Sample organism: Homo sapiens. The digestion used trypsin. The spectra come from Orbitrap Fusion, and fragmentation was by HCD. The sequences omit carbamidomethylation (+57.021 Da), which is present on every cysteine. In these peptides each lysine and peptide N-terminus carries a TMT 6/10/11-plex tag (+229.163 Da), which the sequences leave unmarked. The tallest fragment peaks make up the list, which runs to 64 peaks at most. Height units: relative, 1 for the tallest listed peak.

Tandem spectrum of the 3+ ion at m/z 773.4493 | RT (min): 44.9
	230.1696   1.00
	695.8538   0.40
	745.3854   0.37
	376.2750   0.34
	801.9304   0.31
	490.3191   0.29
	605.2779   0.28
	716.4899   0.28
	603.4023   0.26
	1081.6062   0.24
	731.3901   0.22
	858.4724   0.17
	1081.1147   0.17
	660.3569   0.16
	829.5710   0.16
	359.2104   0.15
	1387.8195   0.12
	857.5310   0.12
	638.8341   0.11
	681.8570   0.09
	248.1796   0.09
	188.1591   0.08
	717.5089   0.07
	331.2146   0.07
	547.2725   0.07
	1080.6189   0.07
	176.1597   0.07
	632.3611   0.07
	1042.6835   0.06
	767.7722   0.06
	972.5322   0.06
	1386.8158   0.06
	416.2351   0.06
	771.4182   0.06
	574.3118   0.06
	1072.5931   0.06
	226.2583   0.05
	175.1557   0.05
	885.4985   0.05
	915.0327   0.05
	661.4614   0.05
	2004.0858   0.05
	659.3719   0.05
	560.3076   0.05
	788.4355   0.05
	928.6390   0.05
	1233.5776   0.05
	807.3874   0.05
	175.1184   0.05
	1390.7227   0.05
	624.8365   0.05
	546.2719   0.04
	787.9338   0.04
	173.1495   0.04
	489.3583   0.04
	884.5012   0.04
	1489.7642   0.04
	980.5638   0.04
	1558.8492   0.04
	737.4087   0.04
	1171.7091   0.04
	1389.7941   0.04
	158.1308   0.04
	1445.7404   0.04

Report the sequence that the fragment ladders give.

The precursor ion (m/z 773.4493, charge 3+) has a neutral mass of 2317.326 Da.

Starting from water plus a proton (19.018), the y series reads from the C-terminus:
y1 376.2750: +357.2572 = K(+229.16)
y2 490.3191: +114.0441 = N
y3 603.4023: +113.0832 = L/I
y4 716.4899: +113.0876 = L/I
y5 829.5710: +113.0811 = L/I
y6 928.6390: +99.0680 = V
y7 1042.6835: +114.0445 = N
y8 1171.7091: +129.0256 = E
The whole peptide (MH+) lies 1146.62 above the last y ion, matching a gap, left open

b series, read from the N-terminus, starting from a proton (1.007):
b1 359.2104: +358.2031 = E with the terminal +229.16
b3 605.2779: +246.0675 = possibly D + M
b? 1489.7642: +884.4863 = a gap, left open

The complement of y 1171.7091 lies 542.35 from b 605.2779: a gap, left open

Sequence with mass gaps: E[gap 246.0675][gap 542.35]ENVLLLNK. L is written for L/I.

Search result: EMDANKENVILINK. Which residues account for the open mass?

Gap 246.0675 -> MD (246.067)
Gap 542.35 -> ANK(+229.16) (542.338)
The whole peptide comes to 2317.328 Da, against 2317.326 measured.

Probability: 99%
Assigned peaks: 230.1696 = tag ion; 331.2146 = a1; 359.2104 = b1; 376.2750 = y1; 490.3191 = y2; 574.3118 = b6 2+; 603.4023 = y3; 605.2779 = b3; 638.8341 = b7 2+; 695.8538 = b8 2+; 716.4899 = y4; 745.3854 = b9 2+; 767.7722 = parent-NH3 3+; 801.9304 = b10 2+; 829.5710 = y5; 857.5310 = y11 2+; 858.4724 = b11 2+; 928.6390 = y6; 980.5638 = y13 2+; 1042.6835 = y7; 1171.7091 = y8; 1390.7227 = b8; 1489.7642 = b9